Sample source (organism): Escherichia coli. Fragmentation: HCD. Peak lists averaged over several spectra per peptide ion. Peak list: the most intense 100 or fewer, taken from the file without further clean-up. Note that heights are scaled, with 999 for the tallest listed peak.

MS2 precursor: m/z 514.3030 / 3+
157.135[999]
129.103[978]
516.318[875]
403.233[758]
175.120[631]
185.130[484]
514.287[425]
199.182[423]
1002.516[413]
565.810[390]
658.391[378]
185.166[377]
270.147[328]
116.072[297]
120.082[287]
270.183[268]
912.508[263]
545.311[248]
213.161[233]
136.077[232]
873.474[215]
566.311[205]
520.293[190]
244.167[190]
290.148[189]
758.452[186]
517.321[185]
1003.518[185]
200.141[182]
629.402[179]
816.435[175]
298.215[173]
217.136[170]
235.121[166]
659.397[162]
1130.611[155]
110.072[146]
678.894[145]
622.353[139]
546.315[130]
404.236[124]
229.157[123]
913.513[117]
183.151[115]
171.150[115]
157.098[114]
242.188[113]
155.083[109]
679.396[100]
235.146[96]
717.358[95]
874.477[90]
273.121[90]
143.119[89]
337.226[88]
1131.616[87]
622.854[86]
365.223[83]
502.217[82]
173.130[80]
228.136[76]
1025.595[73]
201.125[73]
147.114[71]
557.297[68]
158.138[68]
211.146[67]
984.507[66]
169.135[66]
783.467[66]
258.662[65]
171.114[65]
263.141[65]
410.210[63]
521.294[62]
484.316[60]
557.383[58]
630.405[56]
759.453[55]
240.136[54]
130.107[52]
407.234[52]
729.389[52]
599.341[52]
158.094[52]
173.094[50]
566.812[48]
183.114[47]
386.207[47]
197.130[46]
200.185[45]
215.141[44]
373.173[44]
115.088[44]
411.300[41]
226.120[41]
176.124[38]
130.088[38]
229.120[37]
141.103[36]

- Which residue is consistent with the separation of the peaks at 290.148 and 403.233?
  The spacing comes out at 113.085. That corresponds to leucine or isoleucine (L/I), residue mass 113.084.

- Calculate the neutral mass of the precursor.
  1539.887 Da; that is (m/z − 1.00728) times 3.

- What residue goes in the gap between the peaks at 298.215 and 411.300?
  The spacing of 113.085 matches leucine or isoleucine (L/I), whose residue mass is 113.084.

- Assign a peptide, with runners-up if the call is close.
  ALLLKEDEIIIDR
Certainty: secure

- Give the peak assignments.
  157.135 -> a2; 158.094 -> y1-17; 158.138 -> a2 M+1; 175.120 -> y1; 176.124 -> y1 M+1; 185.130 -> b2; 201.125 -> internal ID-28; 229.120 -> internal ID; 242.188 -> internal LK; 258.662 -> y4^2+; 273.121 -> y2-17; 290.148 -> y2; 298.215 -> b3; 373.173 -> internal KED; 386.207 -> y3-17; 403.233 -> y3; 404.236 -> y3 M+1; 411.300 -> b4; 484.316 -> internal LLKE; 502.217 -> internal KEDE; 516.318 -> y4; 517.321 -> y4 M+1; 557.297 -> y9-17^2+; 565.810 -> y9^2+; 566.311 -> y9^2+ M+1; 566.812 -> y9^2+ M+2; 622.353 -> y10^2+; 622.854 -> y10^2+ M+1; 629.402 -> y5; 630.405 -> y5 M+1; 678.894 -> y11^2+; 679.396 -> y11^2+ M+1; 758.452 -> y6; 759.453 -> y6 M+1; 783.467 -> b7; 873.474 -> y7; 874.477 -> y7 M+1; 912.508 -> b8; 913.513 -> b8 M+1; 984.507 -> y8-18; 1002.516 -> y8; 1003.518 -> y8 M+1; 1025.595 -> b9; 1130.611 -> y9; 1131.616 -> y9 M+1

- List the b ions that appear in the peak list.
  b2, b3, b4, b7, b8 and b9.

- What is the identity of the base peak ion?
  mz=157.135; ion=a2; description=the first 2 residues (AL), charge 1+, minus CO

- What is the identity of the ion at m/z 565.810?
  m/z 565.810 is identified as y9^2+, representing the last 9 residues (KEDEIIIDR), charge 2+.